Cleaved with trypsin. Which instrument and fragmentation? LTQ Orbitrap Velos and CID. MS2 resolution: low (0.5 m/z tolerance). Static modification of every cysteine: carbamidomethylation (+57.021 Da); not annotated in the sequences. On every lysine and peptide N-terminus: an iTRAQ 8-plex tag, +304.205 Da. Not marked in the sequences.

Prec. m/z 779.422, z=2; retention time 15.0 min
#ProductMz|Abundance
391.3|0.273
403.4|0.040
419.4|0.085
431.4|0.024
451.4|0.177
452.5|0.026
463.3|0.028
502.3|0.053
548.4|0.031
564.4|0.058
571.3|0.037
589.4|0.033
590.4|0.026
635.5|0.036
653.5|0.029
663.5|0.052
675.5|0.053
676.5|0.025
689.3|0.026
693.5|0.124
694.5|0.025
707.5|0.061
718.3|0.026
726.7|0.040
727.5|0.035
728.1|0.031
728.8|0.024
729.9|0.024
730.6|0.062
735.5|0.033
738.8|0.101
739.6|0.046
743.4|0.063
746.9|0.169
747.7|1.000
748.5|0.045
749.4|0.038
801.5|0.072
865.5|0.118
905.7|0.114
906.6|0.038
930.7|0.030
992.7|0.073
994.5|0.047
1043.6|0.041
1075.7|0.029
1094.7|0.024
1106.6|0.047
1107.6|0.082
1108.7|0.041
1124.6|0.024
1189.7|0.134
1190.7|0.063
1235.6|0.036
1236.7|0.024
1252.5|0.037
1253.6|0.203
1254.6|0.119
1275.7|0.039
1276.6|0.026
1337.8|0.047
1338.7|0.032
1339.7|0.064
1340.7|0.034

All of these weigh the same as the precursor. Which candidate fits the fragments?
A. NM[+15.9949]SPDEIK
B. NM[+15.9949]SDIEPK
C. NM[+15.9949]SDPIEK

It is A, NM[+15.9949]SPDEIK. Matched b and y ions by option: 10 for A, 7 for B and 8 for C.

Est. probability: 99%
What each peak is: y1 (451.4); y2 (564.4); y3 (693.5); y5 (905.7); y6 (992.7); b1 (419.4); b3 (653.5); b5 (865.5); b6 (994.5); b7 (1107.6); y3-H2O (675.5); b2-H2O (548.4); b3-H2O (635.5); a1 (391.3); y1 13C (452.5); y3 13C (694.5); y5 13C (906.6); b7 13C (1108.7)